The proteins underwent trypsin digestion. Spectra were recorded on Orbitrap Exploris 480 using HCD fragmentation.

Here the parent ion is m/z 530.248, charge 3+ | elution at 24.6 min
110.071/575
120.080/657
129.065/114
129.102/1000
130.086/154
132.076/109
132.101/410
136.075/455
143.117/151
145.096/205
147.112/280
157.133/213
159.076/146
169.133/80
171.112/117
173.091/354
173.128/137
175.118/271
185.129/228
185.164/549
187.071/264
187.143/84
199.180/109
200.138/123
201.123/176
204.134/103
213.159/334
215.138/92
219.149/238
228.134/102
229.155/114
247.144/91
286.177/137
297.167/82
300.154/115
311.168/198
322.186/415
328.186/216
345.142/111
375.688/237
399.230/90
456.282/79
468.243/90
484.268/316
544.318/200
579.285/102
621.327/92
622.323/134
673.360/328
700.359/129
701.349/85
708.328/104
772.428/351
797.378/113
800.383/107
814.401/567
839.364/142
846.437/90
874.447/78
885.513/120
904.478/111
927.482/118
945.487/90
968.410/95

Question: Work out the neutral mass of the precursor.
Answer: Take the m/z, subtract 1.00728, multiply what remains by 3, and you get 1587.722 Da.

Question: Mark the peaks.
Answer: b2-NH3(2+) at 120.080, imm. H at 110.071, y2 at 322.186, b4 at 484.268, y1 at 175.118, b6(2+) at 375.688, b5(2+) at 311.168, y7 at 839.364, y6 at 708.328, y5 at 579.285, y8 at 968.410, b5 at 621.327

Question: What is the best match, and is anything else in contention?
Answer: RVPMHEMEAADFR, probability 0.99